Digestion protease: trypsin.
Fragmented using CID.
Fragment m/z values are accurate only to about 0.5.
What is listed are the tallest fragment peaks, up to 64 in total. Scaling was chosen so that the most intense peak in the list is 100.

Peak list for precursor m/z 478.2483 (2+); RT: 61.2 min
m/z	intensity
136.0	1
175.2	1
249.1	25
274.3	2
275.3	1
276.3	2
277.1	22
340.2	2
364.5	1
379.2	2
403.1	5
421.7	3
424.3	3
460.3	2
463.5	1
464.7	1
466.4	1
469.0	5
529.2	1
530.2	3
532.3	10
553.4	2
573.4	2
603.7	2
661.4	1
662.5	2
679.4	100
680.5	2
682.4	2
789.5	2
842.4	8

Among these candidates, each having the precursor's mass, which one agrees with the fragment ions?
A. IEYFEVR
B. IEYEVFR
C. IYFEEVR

(C)
Counting the matched b and y ions gives 8 for A, 4 for B and 12 for C.

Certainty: high
Assigned peaks: 679.4 -> y5 | 249.1 -> a2 | 277.1 -> b2 | 532.3 -> y4 | 842.4 -> y6 | 403.1 -> y3 | 424.3 -> b3 | 421.7 -> y6^2 | 662.5 -> y5-NH3 | 340.2 -> y5^2 | 680.5 -> y5+i | 682.4 -> b5 | 274.3 -> y2 | 175.2 -> y1